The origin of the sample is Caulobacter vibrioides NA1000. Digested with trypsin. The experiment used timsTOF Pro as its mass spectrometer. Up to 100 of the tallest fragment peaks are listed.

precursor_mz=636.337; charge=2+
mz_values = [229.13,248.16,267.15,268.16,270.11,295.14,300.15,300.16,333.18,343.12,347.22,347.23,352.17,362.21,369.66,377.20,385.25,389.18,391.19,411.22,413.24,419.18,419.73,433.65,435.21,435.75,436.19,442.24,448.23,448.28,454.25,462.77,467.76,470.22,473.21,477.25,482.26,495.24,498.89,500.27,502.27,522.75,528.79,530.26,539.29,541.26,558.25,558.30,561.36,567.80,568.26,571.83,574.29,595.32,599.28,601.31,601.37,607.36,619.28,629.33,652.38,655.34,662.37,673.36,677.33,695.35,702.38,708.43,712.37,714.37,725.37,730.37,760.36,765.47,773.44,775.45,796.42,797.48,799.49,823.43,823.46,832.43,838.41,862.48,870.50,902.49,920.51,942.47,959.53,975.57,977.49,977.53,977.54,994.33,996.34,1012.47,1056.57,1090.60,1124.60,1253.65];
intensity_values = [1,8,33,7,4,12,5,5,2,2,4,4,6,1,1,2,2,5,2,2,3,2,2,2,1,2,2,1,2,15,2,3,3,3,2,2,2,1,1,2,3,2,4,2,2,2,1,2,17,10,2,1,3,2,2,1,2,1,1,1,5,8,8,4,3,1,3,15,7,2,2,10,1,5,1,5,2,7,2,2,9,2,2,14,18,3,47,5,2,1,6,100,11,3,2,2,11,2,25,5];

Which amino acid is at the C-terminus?
K, lysine.

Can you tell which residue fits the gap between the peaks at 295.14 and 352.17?
Observed 57.03, residue mass 57.02, matched to glycine (G).

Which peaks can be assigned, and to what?
ion	m/z
y2 +TK	248.16
y3 +V	347.23
y4 +T	448.28
y5 +L	561.36
y6 +F	708.43
y7 +D	823.46
y8 +P	920.51
y9 +G	977.53
y10 +F	1124.60
b2 +FF	295.14
b3 +G	352.17
y8-18	902.49
y9-18	959.53
a2	267.15
int. GPD	270.11
int. PDFLT	574.29

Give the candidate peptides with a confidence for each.
FFGPDFLTVTK - 99%

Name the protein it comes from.
Mitochondrial-type Fe-S cluster assembly protein NFU (CCNA_00060, A0A0H3C5V1), residues 55 to 65.